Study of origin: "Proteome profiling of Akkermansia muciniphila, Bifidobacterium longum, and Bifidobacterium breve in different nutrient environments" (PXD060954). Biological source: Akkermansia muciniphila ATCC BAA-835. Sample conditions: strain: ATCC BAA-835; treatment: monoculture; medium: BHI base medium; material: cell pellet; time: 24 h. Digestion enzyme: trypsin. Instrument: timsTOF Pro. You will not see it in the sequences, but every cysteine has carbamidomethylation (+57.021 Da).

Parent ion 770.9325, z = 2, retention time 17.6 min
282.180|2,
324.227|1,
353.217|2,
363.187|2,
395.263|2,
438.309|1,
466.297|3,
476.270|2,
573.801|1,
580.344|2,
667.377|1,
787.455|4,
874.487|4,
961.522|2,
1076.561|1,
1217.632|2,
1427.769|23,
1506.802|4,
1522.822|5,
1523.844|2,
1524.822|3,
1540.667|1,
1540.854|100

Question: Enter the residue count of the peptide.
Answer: It contains 15 residues.

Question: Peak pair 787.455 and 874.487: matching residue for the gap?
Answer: Gap 87.032: serine (S), residue mass 87.032.

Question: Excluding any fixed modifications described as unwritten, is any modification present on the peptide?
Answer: No modifications to list.

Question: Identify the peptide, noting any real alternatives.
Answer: IPLAANSSPTILDTK [99%]

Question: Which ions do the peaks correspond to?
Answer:
* 363.187 = y3+
* 476.270 = y4+
* 787.455 = y7+
* 874.487 = y8+
* 961.522 = y9+
* 573.801 = y11++
* 1217.632 = y12+
* 1427.769 = y14+
* 324.227 = b3+
* 395.263 = b4+
* 466.297 = b5+
* 580.344 = b6+
* 667.377 = b7+
* 438.309 = a5+
* 1540.854 = parent+
* 282.180 = PLA internal
* 353.217 = PLAA internal

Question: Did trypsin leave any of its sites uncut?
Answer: Zero.

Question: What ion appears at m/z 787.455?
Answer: The m/z 787.455 peak is y7+, meaning the last 7 residues (PTILDTK), charge 1+.

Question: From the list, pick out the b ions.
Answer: b3, b4, b5, b6 and b7.